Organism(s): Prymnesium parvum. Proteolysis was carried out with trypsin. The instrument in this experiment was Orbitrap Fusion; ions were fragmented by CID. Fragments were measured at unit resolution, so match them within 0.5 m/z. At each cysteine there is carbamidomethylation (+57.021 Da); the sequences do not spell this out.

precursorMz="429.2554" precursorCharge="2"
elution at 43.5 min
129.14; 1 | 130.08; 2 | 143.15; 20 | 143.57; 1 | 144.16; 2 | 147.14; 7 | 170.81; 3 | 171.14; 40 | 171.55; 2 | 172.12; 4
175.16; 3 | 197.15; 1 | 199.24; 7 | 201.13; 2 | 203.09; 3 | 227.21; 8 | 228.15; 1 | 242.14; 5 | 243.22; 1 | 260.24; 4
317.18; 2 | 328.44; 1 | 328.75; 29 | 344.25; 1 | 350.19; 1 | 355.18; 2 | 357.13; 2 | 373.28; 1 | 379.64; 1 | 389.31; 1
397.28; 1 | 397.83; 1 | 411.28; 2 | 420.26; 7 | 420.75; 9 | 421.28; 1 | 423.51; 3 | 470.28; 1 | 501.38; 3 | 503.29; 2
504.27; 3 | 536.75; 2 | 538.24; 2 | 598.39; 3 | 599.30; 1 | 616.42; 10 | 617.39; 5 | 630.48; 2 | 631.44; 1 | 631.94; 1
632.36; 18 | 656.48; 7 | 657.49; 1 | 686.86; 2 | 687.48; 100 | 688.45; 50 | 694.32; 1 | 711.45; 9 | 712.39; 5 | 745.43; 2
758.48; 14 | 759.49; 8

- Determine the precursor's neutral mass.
  856.496 Da, the result of (m/z minus 1.00728) times 2.

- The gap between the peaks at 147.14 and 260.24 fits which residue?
  Gap of 113.10 observed, consistent with residue mass 113.08 for leucine or isoleucine (L/I).

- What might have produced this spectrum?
  VAADQLIK (very high)

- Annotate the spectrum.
  - 143.15: a2
- 147.14: y1
- 171.14: b2
- 242.14: b3
- 260.24: y2
- 357.13: b4
- 420.26: parent-H2O^2
- 501.38: y4
- 616.42: y5
- 617.39: y5+i
- 687.48: y6
- 688.45: y6+i
- 711.45: b7
- 712.39: b7+i
- 758.48: y7
- 759.49: y7+i

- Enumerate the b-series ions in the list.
  b2, b3, b4 and b7.

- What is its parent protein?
  Phosphofructokinase domain-containing protein (AB1Y20_004730, A0AB34IYD4), residues 121 to 128.

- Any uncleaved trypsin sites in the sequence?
  No missed sites.

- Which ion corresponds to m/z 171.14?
  Assignment for m/z 171.14: b2, i.e. the first 2 residues (VA), charge 1+.